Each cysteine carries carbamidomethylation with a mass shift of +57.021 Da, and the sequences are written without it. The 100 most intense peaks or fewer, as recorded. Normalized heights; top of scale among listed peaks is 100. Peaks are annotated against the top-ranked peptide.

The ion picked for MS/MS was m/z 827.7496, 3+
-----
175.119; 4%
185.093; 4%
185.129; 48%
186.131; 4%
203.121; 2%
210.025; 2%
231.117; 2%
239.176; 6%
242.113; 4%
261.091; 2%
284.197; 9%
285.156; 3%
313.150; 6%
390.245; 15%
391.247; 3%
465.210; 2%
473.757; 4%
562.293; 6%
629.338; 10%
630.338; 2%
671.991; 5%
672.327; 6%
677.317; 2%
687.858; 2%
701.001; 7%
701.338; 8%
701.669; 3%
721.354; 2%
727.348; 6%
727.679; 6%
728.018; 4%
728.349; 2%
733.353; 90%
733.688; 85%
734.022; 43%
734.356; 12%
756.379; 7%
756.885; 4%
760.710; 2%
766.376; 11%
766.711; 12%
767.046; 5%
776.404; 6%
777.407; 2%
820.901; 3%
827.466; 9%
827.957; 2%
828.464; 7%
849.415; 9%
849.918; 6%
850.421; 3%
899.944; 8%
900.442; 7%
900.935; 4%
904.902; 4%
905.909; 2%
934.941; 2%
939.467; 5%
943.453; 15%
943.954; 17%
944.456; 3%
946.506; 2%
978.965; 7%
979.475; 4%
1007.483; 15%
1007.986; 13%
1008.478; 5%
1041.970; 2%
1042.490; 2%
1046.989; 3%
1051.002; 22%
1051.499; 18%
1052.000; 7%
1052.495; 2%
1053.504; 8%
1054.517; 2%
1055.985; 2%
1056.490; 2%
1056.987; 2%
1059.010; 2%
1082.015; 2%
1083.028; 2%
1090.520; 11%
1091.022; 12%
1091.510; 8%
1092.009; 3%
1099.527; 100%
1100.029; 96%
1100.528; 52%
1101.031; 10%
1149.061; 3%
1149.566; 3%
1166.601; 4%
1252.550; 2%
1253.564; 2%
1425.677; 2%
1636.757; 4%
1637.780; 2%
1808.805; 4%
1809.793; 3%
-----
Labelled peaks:
* 175.12 = y1+
* 185.09 = internal PS
* 185.13 = b2+
* 186.13 = b2+ isotope
* 242.11 = internal PSG
* 284.20 = b3+
* 313.15 = internal PSGA
* 390.25 = y3+
* 391.25 = y3+ isotope
* 473.76 = y8++
* 562.29 = y5+
* 677.32 = y6+
* 687.86 = y12++
* 733.35 = y21+++
* 733.69 = y21+++ isotope
* 734.02 = y21+++ 2nd isotope
* 734.36 = y21+++ 3rd isotope
* 756.38 = y13++
* 756.89 = y13++ isotope
* 766.38 = y22+++
* 766.71 = y22+++ isotope
* 767.05 = y22+++ 2nd isotope
* 820.90 = y14++
* 849.42 = y15++
* 849.92 = y15++ isotope
* 850.42 = y15++ 2nd isotope
* 899.94 = y16++
* 900.44 = y16++ isotope
* 934.94 = y17-NH3++
* 943.45 = y17++
* 943.95 = y17++ isotope
* 944.46 = y17++ 2nd isotope
* 946.51 = y8+
* 978.97 = y18++
* 979.48 = y18++ isotope
* 1007.48 = y19++
* 1007.99 = y19++ isotope
* 1042.49 = y20-NH3++
* 1051.00 = y20++
* 1051.50 = y20++ isotope
* 1052.00 = y20++ 2nd isotope
* 1052.50 = y20++ 3rd isotope
* 1090.52 = y21-H2O++
* 1091.02 = y21-H2O++ isotope
* 1099.53 = y21++
* 1100.03 = y21++ isotope
* 1100.53 = y21++ 2nd isotope
* 1101.03 = y21++ 3rd isotope
* 1149.06 = y22++
* 1149.57 = y22++ isotope
Possible identities: {"ALVPSGASTGEHEAVELRDGDKSR": "99%"}
PTMs: none | Elemental formula: C102H169N33O39 | Monoisotopic mass: 2480.2255 Da | Precursor error: +0.6 ppm | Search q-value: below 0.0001 | Neutral mass: 2480.227 Da | Order not fixed by the main ion series: A1-L2, E13-E16, L17-R18, G20-D21, K22-S23

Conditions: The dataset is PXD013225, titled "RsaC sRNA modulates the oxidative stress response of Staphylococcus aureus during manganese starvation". Sampled organism(s): Staphylococcus aureus. Cytoplasmic protein extracts from cells grown 6 h, trypsin digestion, label-free spectral count nanoLC-MS/MS (TripleTOF 5600 or Q Exactive), in triplicate. Conditions of this sample: material: cytoplasmic proteins; method: label-free nanoLC-MS/MS. The protease used was trypsin.